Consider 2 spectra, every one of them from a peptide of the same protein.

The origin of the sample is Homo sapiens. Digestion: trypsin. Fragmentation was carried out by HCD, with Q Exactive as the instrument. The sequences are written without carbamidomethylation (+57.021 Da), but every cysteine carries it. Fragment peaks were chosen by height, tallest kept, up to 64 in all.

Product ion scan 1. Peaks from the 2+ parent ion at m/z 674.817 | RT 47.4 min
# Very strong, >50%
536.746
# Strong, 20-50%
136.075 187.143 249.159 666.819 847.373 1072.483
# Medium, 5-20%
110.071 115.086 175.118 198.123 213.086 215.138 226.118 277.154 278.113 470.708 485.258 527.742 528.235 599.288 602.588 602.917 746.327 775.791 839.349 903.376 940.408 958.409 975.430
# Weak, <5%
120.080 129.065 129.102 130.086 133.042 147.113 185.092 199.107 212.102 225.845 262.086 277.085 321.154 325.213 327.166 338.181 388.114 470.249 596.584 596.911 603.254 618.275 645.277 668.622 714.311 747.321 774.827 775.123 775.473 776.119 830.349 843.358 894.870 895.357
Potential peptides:
1) LYPQTTCFYR (confidence 0.99)
Ion assignments:
y8++ 536.75
imm Y 136.08
y8 1072.48
a2 249.16
y6 847.37
int(PQ) 226.12
y1 175.12
y7 975.43
b2 277.15
y8-NH3++ 528.24
y8-H2O++ 527.74
y5 746.33
int(PQ-CO) 198.12
y7-NH3 958.41
imm C(cam) 133.04
y9++ 618.28
imm F 120.08
y4 645.28
int(PQT) 327.17
y2-NH3 321.15
int(TC) 262.09
y2 338.18
y6-NH3 830.35

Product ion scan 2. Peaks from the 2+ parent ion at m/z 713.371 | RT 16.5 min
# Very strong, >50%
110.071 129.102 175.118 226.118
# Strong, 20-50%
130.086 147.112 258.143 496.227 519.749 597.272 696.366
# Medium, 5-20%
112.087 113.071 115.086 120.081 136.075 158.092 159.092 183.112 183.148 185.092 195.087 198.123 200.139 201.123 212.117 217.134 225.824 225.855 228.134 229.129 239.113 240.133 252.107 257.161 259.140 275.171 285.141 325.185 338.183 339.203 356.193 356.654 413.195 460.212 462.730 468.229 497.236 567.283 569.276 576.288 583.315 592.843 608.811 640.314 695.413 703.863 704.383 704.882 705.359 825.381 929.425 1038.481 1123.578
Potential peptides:
1) SRSEHN[Deamidated]LVNIQK (confidence 0.98)
Ion assignments:
imm H 110.07
y1-H2O 129.10
b5 597.27
y1 147.11
y1-NH3 130.09
y2-NH3 258.14
b9++ 519.75
b7++ 413.20
b4 460.21
b6++ 356.65
b9 1038.48
b7 825.38
b11++ 640.31
y2-H2O 257.16
a5 569.28
imm R-NH3 112.09
b8++ 462.73
b10++ 576.29
int(NIQ) 356.19
y2 275.17
b10-H2O++ 567.28

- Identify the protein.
  SAGA-associated factor 29 (SGF29, Q96ES7).

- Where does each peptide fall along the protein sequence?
  SRSEHNLVNIQK (29-40), LYPQTTCFYR (237-246).

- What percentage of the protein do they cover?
  They account for 22 of the protein's 293 residues (8%).